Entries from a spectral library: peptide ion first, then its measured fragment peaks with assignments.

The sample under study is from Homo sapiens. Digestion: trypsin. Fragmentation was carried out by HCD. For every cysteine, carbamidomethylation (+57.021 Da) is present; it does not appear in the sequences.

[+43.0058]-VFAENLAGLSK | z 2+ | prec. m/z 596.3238
115.0872 75 a1
120.0815 100 F immonium
129.1030 7 y1-H2O
143.0822 62 b1
147.1134 7 y1
191.1187 14 int(FA-CO)
201.0876 6 int(AE)
216.1351 5 y2-H2O
219.1140 13 int(FA)
219.1502 18
228.1354 9 int(NL)
234.1459 25 y2
242.1510 24 int(LAG)
244.0936 5 int(EN)
245.1296 6
247.1453 11
284.1734 6
290.1514 37 b2
315.1317 10 int(AEN)
339.1689 5
347.2302 8 y3
348.1571 8 int(FAE)
355.2109 5
361.1885 12 b3
370.2105 8
404.2521 34 y4
462.2016 5 int(FAEN)
475.2902 32 y5
588.3745 11 y6
702.4183 24 y7
717.3607 9 b6
724.4137 12
813.4518 8 y8-H2O
831.4619 31 y8
845.4222 5 b8
880.5063 19
884.4895 5 y9-H2O
902.5005 39 y9
951.5422 17
1049.5696 26 y10
Confidence: 99%

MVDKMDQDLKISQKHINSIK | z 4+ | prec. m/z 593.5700
101.0716 8 Q immonium
102.0554 8
104.0534 31 M immonium
110.0719 11 H immonium
120.0812 10
129.1026 100 y1-H2O
130.0866 20 y1-NH3
136.0760 14
147.1131 32 y1
158.1000 13
175.1192 12
199.1080 11
203.1216 57 a2
226.1189 15
227.1030 33
231.1159 8 b2
355.0707 17
356.2110 17 y6^2
380.2073 11
470.2936 18 y12^3
493.2554 35
527.8076 8 y9^2
561.0605 7
571.2540 14
574.3608 7 y5
584.3478 13 y10^2
585.2595 7
589.5634 6
632.3627 12
633.3447 8 y16^3
648.3945 9 y11^2
676.0428 12 y17^3
711.4178 10 y6
714.3858 37 y18^3
745.4012 25
747.4092 21 y19^3
759.4074 36
949.5133 10 y16^2
963.3892 10 b8
985.5022 7
Confidence: 99%